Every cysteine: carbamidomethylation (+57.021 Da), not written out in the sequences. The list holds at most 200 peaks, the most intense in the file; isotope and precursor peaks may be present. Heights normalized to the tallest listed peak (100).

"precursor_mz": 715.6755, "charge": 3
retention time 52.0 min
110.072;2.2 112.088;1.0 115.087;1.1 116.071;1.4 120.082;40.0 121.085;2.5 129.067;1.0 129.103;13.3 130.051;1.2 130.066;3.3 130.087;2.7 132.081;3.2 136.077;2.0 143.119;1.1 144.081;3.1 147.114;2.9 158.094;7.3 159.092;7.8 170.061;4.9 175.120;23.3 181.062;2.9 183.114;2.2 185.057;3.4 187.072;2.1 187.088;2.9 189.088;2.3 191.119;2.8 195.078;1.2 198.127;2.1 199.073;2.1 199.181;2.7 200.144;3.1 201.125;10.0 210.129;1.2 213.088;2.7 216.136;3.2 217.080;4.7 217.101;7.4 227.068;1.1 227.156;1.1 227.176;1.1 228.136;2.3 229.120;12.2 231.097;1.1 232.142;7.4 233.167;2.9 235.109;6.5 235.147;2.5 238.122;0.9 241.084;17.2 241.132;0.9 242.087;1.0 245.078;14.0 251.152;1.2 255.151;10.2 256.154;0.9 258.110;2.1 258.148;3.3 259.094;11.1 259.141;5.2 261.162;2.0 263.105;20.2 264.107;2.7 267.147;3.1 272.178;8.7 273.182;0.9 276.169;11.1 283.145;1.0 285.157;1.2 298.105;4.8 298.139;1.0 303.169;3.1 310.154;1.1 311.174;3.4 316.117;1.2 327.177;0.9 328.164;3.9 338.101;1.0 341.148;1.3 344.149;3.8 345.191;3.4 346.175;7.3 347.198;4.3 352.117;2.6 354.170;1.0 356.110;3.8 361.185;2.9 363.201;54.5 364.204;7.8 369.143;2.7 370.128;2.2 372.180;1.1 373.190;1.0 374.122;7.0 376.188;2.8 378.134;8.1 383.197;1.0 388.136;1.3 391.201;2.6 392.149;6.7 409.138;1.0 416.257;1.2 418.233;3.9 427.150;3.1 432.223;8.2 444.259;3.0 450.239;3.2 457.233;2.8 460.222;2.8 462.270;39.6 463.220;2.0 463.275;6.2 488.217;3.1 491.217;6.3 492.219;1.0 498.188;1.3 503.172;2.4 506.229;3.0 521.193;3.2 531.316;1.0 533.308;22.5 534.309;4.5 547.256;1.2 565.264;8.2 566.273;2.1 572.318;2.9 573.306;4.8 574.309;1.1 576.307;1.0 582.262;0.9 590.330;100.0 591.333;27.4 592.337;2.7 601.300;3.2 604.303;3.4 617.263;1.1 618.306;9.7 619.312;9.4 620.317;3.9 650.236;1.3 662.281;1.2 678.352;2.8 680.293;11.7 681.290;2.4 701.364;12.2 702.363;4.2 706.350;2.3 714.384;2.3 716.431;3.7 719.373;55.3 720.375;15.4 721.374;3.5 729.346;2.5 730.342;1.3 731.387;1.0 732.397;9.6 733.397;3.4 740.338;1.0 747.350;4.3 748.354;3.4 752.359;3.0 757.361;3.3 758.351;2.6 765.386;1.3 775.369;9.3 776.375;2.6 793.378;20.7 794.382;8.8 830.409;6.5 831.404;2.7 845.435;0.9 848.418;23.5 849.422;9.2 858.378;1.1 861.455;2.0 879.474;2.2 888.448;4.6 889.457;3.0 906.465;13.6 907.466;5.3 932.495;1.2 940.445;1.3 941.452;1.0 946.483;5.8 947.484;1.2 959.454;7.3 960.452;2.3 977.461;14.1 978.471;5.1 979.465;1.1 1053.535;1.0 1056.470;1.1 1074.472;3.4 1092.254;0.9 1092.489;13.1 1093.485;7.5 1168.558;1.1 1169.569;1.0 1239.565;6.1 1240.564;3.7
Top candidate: SSKFDDLIFDEEEGAVSTR
Chance of being right: 99%
Modifications: none | Monoisotopic mass: 2143.9910 Da | Bond coverage: 16 of 18 | Protein match: Acetyl-coenzyme A thioesterase (ACOT12, Q8WYK0) | Organism: Homo sapiens
Interpreted peaks: 112.088: R-17 immonium | 120.082: F immonium | 121.085: F immonium isotope | 129.067: internal GA | 158.094: y1-17 | 175.120: y1 | 187.072: internal EG | 189.088: internal ST | 198.127: internal SK-18 | 199.181: internal LI-28 | 201.125: internal DL-28 | 216.136: internal SK | 227.068: internal DE-18 | 227.176: internal LI | 228.136: internal GAV | 229.120: internal DL | 231.097: internal EE-28 | 233.167: internal IF-28 | 235.109: internal FD-28 | 241.084: internal EE-18 | 242.087: internal EE-18 isotope | 245.078: internal DE | 258.110: internal EGA | 258.148: internal AVS | 259.094: internal EE | 259.141: y2-17 | 261.162: internal IF | 263.105: internal FD | 264.107: internal FD isotope | 276.169: y2 | 285.157: b3-18 | 298.105: internal EEG-18 | 303.169: b3 | 316.117: internal EEG | 344.149: internal DDL | 345.191: y3-18 | 346.175: y3-17 | 356.110: internal DEE-18 | 363.201: y3 | 364.204: y3 isotope | 370.128: internal EEE-18 | 374.122: internal DEE | 376.188: internal IFD | 378.134: internal FDD | 388.136: internal EEE | 391.201: internal KFD | 392.149: internal FDE | 432.223: b4-18 | 444.259: y4-18 | 450.239: b4 | 457.233: internal DDLI | 462.270: y4 | 463.275: y4 isotope | 491.217: internal FDDL | 492.219: internal FDDL isotope | 506.229: internal KFDD | 521.193: internal FDEE | 533.308: y5 | 534.309: y5 isotope | 547.256: b5-18 | 565.264: b5 | 566.273: b5 isotope | 572.318: y6-18 | 573.306: y6-17 | 574.309: y6-17 isotope | 590.330: y6 | 591.333: y6 isotope | 592.337: y6 2nd isotope | 662.281: b6-18 | 680.293: b6 | 701.364: y7-18 | 702.363: y7-18 isotope | 719.373: y7 | 720.375: y7 isotope | 721.374: y7 2nd isotope | 765.386: a7 | 775.369: b7-18 | 776.375: b7-18 isotope | 793.378: b7 | 794.382: b7 isotope | 830.409: y8-18 | 848.418: y8 | 849.422: y8 isotope | 888.448: b8-18 | 889.457: b8-18 isotope | 906.465: b8 | 907.466: b8 isotope | 959.454: y9-18 | 960.452: y9-18 isotope | 977.461: y9 | 978.471: y9 isotope | 1053.535: b9 | 1074.472: y10-18 | 1092.489: y10 | 1093.485: y10 isotope | 1168.558: b10 | 1169.569: b10 isotope | 1239.565: y11 | 1240.564: y11 isotope

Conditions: Organism of origin: Homo sapiens. Fragmentation was done with HCD.